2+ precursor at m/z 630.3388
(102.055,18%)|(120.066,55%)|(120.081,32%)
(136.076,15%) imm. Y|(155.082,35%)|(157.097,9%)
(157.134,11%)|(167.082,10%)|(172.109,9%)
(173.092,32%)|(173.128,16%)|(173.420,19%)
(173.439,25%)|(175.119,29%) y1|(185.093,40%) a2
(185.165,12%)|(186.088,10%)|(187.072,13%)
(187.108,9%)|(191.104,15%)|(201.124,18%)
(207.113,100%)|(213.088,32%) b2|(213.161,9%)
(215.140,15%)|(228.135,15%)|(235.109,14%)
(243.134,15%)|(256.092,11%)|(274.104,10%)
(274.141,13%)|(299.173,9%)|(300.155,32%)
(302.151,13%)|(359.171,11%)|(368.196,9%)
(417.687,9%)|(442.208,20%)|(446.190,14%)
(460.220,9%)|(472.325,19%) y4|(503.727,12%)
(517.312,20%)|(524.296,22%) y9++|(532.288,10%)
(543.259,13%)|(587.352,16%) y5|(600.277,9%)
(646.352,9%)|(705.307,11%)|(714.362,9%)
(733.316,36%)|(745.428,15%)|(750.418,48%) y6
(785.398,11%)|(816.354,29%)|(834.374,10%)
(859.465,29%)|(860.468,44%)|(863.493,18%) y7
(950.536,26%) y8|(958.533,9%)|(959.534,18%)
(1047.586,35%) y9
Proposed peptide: PDPSIYDVVVR, near certain, 99%
PTMs: none
Error: +5.8 ppm
Matched intensity: 24%
Bonds covered: 7 of 10
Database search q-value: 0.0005
Observed mass: 1258.663 Da
Residues the ladder does not order: P1-D2

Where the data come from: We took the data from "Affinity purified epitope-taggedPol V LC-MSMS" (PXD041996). The sample analysed here came from Arabidopsis thaliana. RNA polymerase V was affinity purified from an Arabidopsis thaliana T87 cell line stably expressing FLAG-tagged NRPE1 and analysed by LC-MS/MS to confirm its subunit composition, supporting a cryo-EM structure of the Pol V elongation complex bound to KTF1. A single run was acquired. Experimental condition: strain: T87 cell line; material: cultured cells; genotype: stably expressing 3xFLAG-10xHis-NRPE1 and GFP; extract: anti-FLAG affinity purified Pol V complex; medium: JPL3 medium. Digest: trypsin. MS instrument: Q Exactive | fragmentation: HCD.